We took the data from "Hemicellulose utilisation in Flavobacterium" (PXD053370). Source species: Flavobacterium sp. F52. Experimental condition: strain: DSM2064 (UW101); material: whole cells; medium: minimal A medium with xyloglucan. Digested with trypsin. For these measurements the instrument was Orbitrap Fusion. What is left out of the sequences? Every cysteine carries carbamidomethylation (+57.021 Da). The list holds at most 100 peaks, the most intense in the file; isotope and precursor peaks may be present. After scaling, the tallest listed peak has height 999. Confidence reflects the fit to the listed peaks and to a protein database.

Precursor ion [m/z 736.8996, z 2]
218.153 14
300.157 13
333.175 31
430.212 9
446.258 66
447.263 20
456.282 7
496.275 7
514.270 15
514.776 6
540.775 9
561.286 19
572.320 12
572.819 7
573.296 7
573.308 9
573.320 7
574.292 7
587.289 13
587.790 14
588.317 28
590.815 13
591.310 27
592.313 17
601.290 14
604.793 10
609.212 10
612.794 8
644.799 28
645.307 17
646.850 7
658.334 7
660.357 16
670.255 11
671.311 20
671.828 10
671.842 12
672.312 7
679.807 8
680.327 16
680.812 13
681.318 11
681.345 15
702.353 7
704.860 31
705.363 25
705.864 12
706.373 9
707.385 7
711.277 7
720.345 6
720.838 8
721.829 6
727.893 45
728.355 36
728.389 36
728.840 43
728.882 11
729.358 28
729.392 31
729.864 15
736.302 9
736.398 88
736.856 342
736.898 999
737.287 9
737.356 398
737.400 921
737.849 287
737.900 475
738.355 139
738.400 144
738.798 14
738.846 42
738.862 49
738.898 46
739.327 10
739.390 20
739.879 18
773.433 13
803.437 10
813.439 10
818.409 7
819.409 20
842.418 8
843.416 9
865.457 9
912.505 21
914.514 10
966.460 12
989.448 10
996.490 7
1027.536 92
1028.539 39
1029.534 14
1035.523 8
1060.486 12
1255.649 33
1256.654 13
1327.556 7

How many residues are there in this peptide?
It contains 13 residues.

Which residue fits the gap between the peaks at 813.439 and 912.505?
For a gap of 99.066, the match is valine (V), with residue mass 99.068.

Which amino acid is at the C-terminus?
K, that is, lysine.

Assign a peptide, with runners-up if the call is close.
ITDRDVIVDIN[Deamidated]AK (confidence 99%)

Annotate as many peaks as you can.
y2 = 218.153, y3 = 333.175, y4 = 446.258, y4 M+1 = 447.263, b9 2+ = 514.270, b9 2+ M+1 = 514.776, y5 = 561.286, y10 2+ = 572.320, y10 2+ M+1 = 572.819, a5 = 573.296, y10 2+ M+2 = 573.320, b5 = 601.290, y6 = 660.357, y12-NH3 2+ = 671.842, precursor-H2O 2+ = 727.893, precursor-H2O 2+ M+1 = 728.389, precursor 2+ = 736.898, precursor 2+ M+1 = 737.400, precursor 2+ M+2 = 737.900, precursor 2+ M+3 = 738.400, y7 = 773.433, b7 = 813.439, b8 = 912.505, b9 = 1027.536, b9 M+1 = 1028.539, b9 M+2 = 1029.534, b11 = 1255.649, b11 M+1 = 1256.654